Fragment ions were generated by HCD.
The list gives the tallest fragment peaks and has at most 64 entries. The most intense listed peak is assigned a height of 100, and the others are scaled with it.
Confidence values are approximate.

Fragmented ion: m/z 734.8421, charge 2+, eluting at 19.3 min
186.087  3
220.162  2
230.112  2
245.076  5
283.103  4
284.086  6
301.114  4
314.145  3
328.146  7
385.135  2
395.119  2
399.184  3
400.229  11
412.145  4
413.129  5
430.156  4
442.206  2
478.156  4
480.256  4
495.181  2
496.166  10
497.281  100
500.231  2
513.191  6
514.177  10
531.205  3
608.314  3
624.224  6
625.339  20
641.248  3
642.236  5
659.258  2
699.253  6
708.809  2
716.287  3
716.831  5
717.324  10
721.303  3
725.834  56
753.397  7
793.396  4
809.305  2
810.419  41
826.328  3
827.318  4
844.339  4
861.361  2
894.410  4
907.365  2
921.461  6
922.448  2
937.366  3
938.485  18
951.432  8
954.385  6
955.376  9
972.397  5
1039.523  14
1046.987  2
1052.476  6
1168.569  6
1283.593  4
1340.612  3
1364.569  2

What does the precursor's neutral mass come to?
The calculation (m/z − 1.00728) × 2 returns 1467.670 Da.

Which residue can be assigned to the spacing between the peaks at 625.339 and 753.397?
The spacing comes out at 128.058. That corresponds to glutamine (Q), residue mass 128.059.

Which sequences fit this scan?
1. QGDETQGQQPPQR, firm

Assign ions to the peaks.
- 186.087: b(2)
- 230.112: internal-TQ
- 245.076: internal-DE
- 283.103: b(3)-18
- 284.086: b(3)-17
- 301.114: b(3)
- 314.145: internal-QGQ
- 400.229: y(3)
- 412.145: b(4)-18
- 413.129: b(4)-17
- 430.156: b(4)
- 442.206: internal-QGQQ
- 480.256: y(4)-17
- 497.281: y(4)
- 513.191: b(5)-18
- 514.177: b(5)-17
- 531.205: b(5)
- 608.314: y(5)-17
- 625.339: y(5)
- 641.248: b(6)-18
- 642.236: b(6)-17
- 659.258: b(6)
- 699.253: b(7)-17
- 716.287: b(7)
- 725.834: precursor-18(2+)
- 753.397: y(6)
- 793.396: y(7)-17
- 810.419: y(7)
- 826.328: b(8)-18
- 827.318: b(8)-17
- 844.339: b(8)
- 921.461: y(8)-17
- 938.485: y(8)
- 954.385: b(9)-18
- 955.376: b(9)-17
- 972.397: b(9)
- 1039.523: y(9)
- 1168.569: y(10)
- 1283.593: y(11)
- 1340.612: y(12)